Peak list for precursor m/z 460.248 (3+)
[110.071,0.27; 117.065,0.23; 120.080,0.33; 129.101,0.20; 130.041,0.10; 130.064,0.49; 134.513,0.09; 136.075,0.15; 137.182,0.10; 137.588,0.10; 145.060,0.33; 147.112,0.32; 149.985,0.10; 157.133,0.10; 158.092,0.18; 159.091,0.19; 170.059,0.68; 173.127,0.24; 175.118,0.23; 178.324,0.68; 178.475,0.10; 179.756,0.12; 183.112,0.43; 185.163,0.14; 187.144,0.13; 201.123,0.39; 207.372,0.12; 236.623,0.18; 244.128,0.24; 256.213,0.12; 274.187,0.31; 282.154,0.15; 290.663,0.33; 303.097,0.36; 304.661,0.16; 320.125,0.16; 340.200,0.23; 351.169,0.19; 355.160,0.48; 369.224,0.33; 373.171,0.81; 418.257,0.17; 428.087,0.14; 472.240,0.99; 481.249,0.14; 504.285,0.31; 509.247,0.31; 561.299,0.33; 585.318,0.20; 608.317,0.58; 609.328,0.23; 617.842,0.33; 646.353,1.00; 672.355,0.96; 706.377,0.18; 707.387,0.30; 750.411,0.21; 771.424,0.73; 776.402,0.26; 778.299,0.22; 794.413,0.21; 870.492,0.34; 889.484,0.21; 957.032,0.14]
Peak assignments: y1 (147.11), y2 (244.13), y3 (373.17), y4 (472.24), y4++ (236.62), y5 (585.32), y6 (672.36), y7 (771.42), y8 (870.49), y9++ (504.29), y10++ (561.30), y11++ (617.84), y12++ (646.35), b2 (145.06), b5 (509.25), b6 (608.32), b6++ (304.66), b7 (707.39), b8 (794.41), y1-H2O (129.10), y11-NH3++ (609.33), b4-NH3 (355.16), b8-H2O (776.40), b9-H2O (889.48), a2 (117.07), a5 (481.25), int. SL-CO (173.13), int. SL-H2O (183.11), int. SL (201.12), imm H (110.07)
Matches:
1) SGLNHVVSLVEN[-17.0265]K (75%)
Precursor neutral mass: 1377.722 Da

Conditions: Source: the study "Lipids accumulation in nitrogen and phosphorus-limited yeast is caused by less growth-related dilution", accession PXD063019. Species in the dataset: Yarrowia lipolytica and Rhodotorula toruloides. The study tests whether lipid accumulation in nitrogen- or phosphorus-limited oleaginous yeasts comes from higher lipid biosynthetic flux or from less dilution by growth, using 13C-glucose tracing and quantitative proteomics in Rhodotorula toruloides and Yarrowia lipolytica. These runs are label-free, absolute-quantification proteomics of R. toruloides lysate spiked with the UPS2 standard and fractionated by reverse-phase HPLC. Sample conditions: strain: IFO0880; material: cells; method: label-free data-dependent acquisition, Orbitrap Fusion Lumos. Proteolysis: trypsin. Peptides were fragmented with HCD.